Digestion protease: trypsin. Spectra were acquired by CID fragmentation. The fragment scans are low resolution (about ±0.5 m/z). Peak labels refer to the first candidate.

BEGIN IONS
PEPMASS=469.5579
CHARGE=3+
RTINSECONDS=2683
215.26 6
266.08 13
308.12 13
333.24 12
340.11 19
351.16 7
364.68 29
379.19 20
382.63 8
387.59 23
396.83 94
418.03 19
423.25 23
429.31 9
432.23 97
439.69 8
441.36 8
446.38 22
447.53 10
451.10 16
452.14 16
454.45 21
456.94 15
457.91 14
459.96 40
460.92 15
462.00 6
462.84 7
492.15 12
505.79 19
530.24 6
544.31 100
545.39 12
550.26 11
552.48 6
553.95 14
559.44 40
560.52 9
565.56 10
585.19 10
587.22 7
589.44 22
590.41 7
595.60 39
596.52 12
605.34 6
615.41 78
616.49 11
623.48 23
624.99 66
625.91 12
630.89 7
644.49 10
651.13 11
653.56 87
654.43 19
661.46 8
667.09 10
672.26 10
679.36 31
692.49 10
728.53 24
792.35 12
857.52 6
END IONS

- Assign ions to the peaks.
  396.83: b7^2; 423.25: b8-H2O^2; 429.31: y7^2; 432.23: b8^2; 505.79: b9^2; 544.31: y4; 545.39: y4 M+1; 550.26: b5; 587.22: b10^2; 615.41: y5; 616.49: y5 M+1; 679.36: b6; 728.53: y6; 792.35: b7; 857.52: y7

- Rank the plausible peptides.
  EHDPAELAFYSK [high, 99%]